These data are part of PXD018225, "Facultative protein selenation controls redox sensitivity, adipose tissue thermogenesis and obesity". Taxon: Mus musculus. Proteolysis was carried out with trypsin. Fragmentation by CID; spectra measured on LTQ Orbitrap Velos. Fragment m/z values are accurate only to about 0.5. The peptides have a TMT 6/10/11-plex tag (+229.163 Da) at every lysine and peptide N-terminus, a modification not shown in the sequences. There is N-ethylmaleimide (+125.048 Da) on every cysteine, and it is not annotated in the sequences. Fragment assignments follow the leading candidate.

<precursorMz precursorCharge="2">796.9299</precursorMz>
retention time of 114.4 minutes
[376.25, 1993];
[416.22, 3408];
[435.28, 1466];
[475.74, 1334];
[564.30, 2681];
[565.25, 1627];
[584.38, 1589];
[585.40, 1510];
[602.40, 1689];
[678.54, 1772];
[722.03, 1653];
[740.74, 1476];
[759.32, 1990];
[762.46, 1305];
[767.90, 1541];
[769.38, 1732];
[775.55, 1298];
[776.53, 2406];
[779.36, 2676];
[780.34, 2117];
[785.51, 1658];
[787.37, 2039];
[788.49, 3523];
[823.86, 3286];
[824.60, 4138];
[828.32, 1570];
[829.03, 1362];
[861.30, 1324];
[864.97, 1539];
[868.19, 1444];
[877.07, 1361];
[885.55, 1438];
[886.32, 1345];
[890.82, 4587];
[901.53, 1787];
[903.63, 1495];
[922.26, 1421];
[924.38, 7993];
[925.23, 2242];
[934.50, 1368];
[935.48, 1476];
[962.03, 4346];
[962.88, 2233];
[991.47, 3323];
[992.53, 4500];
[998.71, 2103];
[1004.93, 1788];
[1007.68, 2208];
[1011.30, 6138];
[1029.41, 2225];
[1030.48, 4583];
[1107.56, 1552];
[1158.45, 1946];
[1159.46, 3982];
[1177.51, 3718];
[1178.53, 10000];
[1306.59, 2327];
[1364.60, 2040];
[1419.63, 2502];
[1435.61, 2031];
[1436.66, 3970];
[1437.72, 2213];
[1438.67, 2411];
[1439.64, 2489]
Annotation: 435.28 -> y3 | 564.30 -> y4 | 934.50 -> y8 | 991.47 -> y9 | 1177.51 -> y10 | 416.22 -> b1 | 602.40 -> b2 | 787.37 -> b5 | 1029.41 -> b7 | 1158.45 -> b8 | 769.38 -> b5-H2O
Ranked matches:
1. WWGGAIEEFIR - very strong, 99%
Error: +6.4 ppm
Share of listed intensity explained: 16%
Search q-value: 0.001
From protein: Phospholipase D1 (Pld1, Q9Z280)
Species: Mus musculus
Neutral mass: 1591.845 Da
Residues the ladder does not order: G4-A5, I6-E7, F9-R11